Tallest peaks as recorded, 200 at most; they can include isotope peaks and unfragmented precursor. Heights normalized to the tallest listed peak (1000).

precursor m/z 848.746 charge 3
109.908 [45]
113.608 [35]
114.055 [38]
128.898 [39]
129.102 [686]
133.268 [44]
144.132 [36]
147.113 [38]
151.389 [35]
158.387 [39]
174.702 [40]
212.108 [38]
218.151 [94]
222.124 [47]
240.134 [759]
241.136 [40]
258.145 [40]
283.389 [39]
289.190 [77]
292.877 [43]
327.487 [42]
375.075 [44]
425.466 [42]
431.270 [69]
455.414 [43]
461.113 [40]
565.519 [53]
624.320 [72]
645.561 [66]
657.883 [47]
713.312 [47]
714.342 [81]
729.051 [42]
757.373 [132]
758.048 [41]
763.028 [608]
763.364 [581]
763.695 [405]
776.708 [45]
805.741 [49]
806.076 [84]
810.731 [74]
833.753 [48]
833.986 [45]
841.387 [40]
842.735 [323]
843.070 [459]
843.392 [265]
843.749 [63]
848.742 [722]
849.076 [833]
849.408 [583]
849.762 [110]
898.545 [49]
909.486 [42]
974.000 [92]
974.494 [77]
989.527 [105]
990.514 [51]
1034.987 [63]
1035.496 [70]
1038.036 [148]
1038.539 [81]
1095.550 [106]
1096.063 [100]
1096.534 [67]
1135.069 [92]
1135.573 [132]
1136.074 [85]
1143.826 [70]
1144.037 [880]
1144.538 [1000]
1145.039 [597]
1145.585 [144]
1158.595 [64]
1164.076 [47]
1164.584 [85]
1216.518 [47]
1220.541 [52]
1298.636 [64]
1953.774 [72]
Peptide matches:
1) EKPDQDAEGKAEEKEGEKDAAAAK (prob. 90%)
Mods: none
Molecular formula: C104H170N30O44
Monoisotopic mass: 2543.1987 Da
Share of listed intensity explained: 68%
Measured neutral mass: 2543.216 Da
Residues the ladder does not order: E1-K2, P3-D6, A7-A21
Peak identities: {"147.11": "y1+ +K", "218.15": "y2+ +A", "289.19": "y3+ +A", "1144.04": "y22++", "763.03": "y22+++", "258.15": "b2+ +EK", "713.31": "b6+", "129.10": "y1-H2O+", "240.13": "b2-H2O+", "842.74": "precursor-H2O+++", "848.74": "precursor+++", "241.14": "b2-H2O+ isotope", "763.36": "y22+++ isotope", "763.70": "y22+++ 2nd isotope", "843.07": "precursor-H2O+++ isotope", "849.08": "precursor+++ isotope", "849.41": "precursor+++ 2nd isotope", "1144.54": "y22++ isotope", "1145.04": "y22++ 2nd isotope"}

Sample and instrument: Material from Homo sapiens was analysed. The protease used was trypsin. The fragmentation method was HCD.